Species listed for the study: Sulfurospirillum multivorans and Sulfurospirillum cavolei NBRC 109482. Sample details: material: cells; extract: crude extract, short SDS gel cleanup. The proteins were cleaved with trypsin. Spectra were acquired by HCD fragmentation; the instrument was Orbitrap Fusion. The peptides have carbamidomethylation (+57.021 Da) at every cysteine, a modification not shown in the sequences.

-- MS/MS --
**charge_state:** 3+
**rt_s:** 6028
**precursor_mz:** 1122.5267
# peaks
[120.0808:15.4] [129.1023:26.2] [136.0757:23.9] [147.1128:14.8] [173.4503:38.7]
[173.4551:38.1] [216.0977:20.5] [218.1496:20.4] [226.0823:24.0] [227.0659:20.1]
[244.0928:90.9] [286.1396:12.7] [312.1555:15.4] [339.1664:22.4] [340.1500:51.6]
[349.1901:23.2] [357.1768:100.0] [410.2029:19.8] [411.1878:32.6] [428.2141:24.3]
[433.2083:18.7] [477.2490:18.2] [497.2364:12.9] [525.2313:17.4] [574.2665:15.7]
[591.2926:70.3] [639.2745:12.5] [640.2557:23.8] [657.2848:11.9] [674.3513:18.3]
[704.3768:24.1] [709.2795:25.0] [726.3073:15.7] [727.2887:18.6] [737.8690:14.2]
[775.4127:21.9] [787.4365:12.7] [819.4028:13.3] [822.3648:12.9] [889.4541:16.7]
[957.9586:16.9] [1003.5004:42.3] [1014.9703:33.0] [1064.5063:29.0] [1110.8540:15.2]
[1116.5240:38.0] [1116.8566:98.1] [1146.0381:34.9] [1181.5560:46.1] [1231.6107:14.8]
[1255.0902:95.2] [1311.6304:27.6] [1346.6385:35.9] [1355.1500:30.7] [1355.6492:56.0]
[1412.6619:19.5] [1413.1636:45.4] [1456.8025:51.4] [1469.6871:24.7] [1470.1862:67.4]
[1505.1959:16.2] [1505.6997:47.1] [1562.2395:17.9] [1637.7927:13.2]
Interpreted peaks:
b3+: 357.1768
parent-NH3+++: 1116.8566
y21++: 1255.0902
b2+: 244.0928
y5+: 591.2926
y25++ 13C: 1470.1862
y23++ 13C: 1355.6492
b3-NH3+: 340.1500
y26++ 13C: 1505.6997
y20++: 1181.5560
y24++ 13C: 1413.1636
y9+: 1003.5004
parent-H2O+++: 1116.5240
y12+: 1346.6385
y19++: 1146.0381
y17++: 1014.9703
b4-NH3+: 411.1878
y23++: 1355.1500
y18++: 1064.5063
y22++: 1311.6304
y1-H2O+: 129.1023
y25++: 1469.6871
b4+: 428.2141
y6+: 704.3768
b2-H2O+: 226.0823
imm. Y: 136.0757
b6-NH3+: 640.2557
y3+: 349.1901
b3-H2O+: 339.1664
y7+: 775.4127
a2+: 216.0977
y2+: 218.1496
b2-NH3+: 227.0659
b4-H2O+: 410.2029
y24++: 1412.6619
b7-NH3+: 727.2887
y4+: 477.2490
b5-NH3+: 525.2313
y8+: 889.4541
y26++: 1505.1959
b7-H2O+: 726.3073
y5-NH3+: 574.2665
imm. F: 120.0808
y11+: 1231.6107
y1+: 147.1128
y13++: 737.8690
y14++: 819.4028
y14+: 1637.7927
b6-H2O+: 639.2745
b6+: 657.2848
Proposed sequence: QDLANDSIFAYVDEFYKDEVNNAINQMAK [near certain, 99%]
Formula: C148H221N37O51S | Precursor error: +0.7 ppm | Matched intensity: 84% | Backbone bonds with an ion: 24 of 28 | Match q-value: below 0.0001 | Taxon: Sulfurospirillum multivorans | Stretches of unproven order: Q1-D2, D13-F15, E19-V20